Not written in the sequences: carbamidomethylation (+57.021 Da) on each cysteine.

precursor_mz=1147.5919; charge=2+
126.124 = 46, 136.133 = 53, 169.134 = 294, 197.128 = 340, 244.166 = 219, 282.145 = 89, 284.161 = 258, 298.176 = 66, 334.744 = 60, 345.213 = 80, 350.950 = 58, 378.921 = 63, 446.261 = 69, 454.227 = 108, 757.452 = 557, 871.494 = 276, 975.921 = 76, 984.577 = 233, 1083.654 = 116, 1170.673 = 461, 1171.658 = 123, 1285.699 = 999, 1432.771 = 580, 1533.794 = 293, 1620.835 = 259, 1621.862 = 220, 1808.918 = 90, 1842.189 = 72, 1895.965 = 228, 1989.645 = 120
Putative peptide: TTPVSSTSTFN[Deamidated]SVINPTLTTPK
Estimated probability: 95%
Elemental formula: C100H164N24O37 | Stretches of unproven order: T1-V4, S6-T7, P16-L18, P21-K22
Ions assigned: y2 +PK (244.166) | y3 +T (345.213) | y4 +T (446.261) | y7 +PTL (757.452) | y8 +N (871.494) | y9 +I (984.577) | y10 +V (1083.654) | y11 +S (1170.673) | y12 +N[Deamidated] (1285.699) | y13 +F (1432.771) | y14 +T (1533.794) | y15 +S (1620.835) | y17 +ST (1808.918) | y18 +S (1895.965) | b3-18 (282.145) | internal-PV-28 (169.134) | internal-PV (197.128) | internal-PVS (284.161) | internal-TPV (298.176)

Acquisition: Species listed for the study: Spodoptera frugiperda and Trichoplusia ni. Sample details: strain: High Five; material: cells; extract: tryptic peptides, high pH reversed-phase prefractionated; method: MaxQuant Andromeda peak list, HCD FTMS. The sample was digested using trypsin. The software merged each recognised isotope cluster into one peak at charge 1.